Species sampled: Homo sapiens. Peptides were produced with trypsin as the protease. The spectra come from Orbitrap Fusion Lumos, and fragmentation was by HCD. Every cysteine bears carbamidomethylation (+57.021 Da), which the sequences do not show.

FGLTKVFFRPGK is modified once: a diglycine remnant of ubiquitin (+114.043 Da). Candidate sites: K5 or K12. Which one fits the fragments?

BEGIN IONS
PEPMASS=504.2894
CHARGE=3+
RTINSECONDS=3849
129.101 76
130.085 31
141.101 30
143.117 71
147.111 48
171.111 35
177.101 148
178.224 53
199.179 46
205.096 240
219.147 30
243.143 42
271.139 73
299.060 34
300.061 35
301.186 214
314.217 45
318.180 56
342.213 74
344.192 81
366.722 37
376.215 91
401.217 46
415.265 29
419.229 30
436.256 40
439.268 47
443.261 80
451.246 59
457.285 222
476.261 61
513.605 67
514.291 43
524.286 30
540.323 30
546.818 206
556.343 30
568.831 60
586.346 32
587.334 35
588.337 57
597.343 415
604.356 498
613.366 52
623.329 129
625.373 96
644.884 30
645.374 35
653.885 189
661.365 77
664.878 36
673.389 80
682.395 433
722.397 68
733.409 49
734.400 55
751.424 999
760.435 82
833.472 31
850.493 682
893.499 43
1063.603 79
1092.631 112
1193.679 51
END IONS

The answer is K5, corresponding to FGLTK[+114.0429]VFFRPGK. K5, not K12, is consistent with y5 at 604.356, y6 at 751.424 and y7 at 850.493.

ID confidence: near certain, 99%
Labelled peaks:
- y1-18, 129.101
- y1-17, 130.085
- internal GL-28, 143.117
- y1, 147.111
- internal GL, 171.111
- a2, 177.101
- b2, 205.096
- y3, 301.186
- internal K[+114.0429]V-28, 314.217
- b3, 318.180
- internal K[+114.0429]V, 342.213
- internal TK[+114.0429], 344.192
- y6^2, 376.215
- b4-18, 401.217
- b4, 419.229
- y10^3, 436.256
- internal TK[+114.0429]V, 443.261
- internal FFR, 451.246
- y4, 457.285
- y8^2, 546.818
- internal LTK[+114.0429]V, 556.343
- y5-17, 587.334
- y9-18^2, 588.337
- y9^2, 597.343
- y5, 604.356
- y10-18^2, 644.884
- y10^2, 653.885
- b5, 661.365
- y11-18^2, 673.389
- y11^2, 682.395
- y6-17, 734.400
- y6, 751.424
- b6, 760.435
- y7-17, 833.472
- y7, 850.493
- y8, 1092.631
- y9, 1193.679